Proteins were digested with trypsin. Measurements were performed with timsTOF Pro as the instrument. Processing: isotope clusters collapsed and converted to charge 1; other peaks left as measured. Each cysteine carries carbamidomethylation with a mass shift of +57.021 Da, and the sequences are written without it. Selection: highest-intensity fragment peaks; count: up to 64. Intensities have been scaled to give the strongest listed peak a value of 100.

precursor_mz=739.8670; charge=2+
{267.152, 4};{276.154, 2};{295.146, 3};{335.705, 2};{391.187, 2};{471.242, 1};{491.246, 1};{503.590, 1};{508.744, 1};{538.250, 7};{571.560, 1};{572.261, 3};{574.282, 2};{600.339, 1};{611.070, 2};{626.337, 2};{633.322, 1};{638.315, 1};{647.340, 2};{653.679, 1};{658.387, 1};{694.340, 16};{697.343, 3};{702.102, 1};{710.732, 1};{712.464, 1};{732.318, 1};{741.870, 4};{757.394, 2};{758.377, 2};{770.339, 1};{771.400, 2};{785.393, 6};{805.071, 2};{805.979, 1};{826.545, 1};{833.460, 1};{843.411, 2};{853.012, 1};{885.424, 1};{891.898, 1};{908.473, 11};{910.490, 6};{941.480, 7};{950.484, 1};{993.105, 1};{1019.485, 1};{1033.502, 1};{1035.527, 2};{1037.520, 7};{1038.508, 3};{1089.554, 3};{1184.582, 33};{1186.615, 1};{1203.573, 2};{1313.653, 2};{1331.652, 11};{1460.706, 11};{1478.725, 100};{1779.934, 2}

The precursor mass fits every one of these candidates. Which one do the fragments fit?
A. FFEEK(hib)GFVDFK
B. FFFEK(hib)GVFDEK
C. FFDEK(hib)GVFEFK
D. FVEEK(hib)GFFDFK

Option B. Totals of matched b and y ions: 3 for A, 13 for B, 3 for C and 1 for D.

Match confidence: 0.90
Peak annotations: {"267.152": "a(2)", "276.154": "y(2)", "295.146": "b(2)", "391.187": "y(3)", "471.242": "b(7)++", "538.250": "y(4)", "638.315": "internal FFEK(hib)", "694.340": "y(6)", "757.394": "a(5)", "785.393": "b(5)", "908.473": "y(7)", "941.480": "b(7)", "1037.520": "y(8)", "1184.582": "y(9)", "1203.573": "b(9)", "1313.653": "y(10)-H2O", "1331.652": "y(10)", "1478.725": "prec"}